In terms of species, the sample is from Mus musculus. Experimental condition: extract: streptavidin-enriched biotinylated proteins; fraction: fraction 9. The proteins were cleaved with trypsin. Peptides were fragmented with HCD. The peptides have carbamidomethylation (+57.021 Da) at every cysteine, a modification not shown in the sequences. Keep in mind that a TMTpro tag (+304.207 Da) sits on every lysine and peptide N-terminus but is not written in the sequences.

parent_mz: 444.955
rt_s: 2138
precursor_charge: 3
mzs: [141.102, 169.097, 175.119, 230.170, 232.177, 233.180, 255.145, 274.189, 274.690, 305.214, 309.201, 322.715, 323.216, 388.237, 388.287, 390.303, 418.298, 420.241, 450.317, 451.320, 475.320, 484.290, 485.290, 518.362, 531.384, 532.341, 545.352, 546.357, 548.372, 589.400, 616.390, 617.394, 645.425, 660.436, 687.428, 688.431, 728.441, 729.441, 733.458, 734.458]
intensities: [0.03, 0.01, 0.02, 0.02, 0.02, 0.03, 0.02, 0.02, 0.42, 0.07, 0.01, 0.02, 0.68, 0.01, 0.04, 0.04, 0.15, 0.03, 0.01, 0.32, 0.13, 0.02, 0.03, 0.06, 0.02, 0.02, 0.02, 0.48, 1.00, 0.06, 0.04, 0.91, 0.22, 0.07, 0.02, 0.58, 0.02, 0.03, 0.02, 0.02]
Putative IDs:
* LGAAAPPK, high, 99%
Mods: only the fixed ones
Chemical formula: C49[13C]14H107N11[15N]4O15
Theoretical neutral mass: 1331.8422 Da
Matched intensity: 91%
Backbone bonds with an ion: 7 of 7
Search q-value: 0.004
Organism: Mus musculus
Residues whose order the peaks leave open: none
Assigned peaks:
mz,ion
548.37,y2
617.39,b4
323.22,y3²⁺
688.43,b5
546.36,b3
274.69,y2²⁺
451.32,y1
645.43,y3
418.30,b1
475.32,b2
305.21,whole tag
660.44,a5
518.36,a3
589.40,a4
390.30,a1
141.10,int AP-CO
169.10,int AP